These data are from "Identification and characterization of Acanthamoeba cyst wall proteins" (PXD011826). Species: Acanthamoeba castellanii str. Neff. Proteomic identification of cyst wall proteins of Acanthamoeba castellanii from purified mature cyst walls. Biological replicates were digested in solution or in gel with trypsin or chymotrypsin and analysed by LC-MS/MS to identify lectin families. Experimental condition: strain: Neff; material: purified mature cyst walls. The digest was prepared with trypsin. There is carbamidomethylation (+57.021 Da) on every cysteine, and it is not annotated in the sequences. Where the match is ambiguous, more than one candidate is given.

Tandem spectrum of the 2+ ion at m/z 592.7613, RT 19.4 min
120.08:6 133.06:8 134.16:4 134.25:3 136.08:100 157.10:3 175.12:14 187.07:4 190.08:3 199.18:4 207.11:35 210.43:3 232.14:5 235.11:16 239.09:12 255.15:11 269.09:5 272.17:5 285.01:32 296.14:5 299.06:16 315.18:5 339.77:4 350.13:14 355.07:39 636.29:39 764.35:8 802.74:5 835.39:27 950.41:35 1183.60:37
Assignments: Imm-F = 120.08 | Imm-Y = 136.08 | y1 = 175.12 | internal AD = 187.07 | a2 = 207.11 | b2 = 235.11 | y2-17 = 255.15 | y2 = 272.17 | b3 = 350.13 | y5 = 636.29 | y6 = 764.35 | y7 = 835.39 | y8 = 950.41
Candidates, best first:
#1 YADAQGCFPR [0.99]
Modified residues: only the fixed ones
Formula: C51H73N15O16S
Calculated monoisotopic mass: 1183.5080 Da
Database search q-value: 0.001
Specificity: one end was not made by the enzyme
Residues whose order the peaks leave open: Y1-A2, G6-F8